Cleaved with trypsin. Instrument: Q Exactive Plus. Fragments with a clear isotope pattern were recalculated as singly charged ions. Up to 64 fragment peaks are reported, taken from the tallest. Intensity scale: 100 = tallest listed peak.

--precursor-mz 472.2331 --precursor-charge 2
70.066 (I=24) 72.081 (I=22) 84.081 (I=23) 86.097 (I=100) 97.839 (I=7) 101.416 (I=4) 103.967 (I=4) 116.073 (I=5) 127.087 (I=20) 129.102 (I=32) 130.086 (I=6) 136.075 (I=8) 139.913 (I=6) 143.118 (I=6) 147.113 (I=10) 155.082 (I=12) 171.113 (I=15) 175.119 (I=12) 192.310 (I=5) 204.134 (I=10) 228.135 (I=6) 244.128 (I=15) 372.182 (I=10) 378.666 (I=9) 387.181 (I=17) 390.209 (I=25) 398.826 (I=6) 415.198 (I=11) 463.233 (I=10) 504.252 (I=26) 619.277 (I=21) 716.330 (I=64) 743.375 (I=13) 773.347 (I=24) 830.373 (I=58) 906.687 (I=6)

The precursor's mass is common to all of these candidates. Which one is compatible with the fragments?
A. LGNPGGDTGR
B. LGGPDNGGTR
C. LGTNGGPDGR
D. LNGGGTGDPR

Option B, LGGPDNGGTR. Matched b and y ions by option: 5 for A, 10 for B, 5 for C and 4 for D.

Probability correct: 99%
Assignments: 86.097: Imm-L/I, 716.330: y7, 830.373: y9, 504.252: y5, 390.209: y4, 773.347: y8, 70.066: Imm-P, 619.277: y6, 127.087: int. GP-CO, 387.181: y8++, 171.113: b2, 175.119: y1, 155.082: int. GP, 463.233: prec-H2O++, 378.666: y8-NH3++, 143.118: a2, 228.135: b3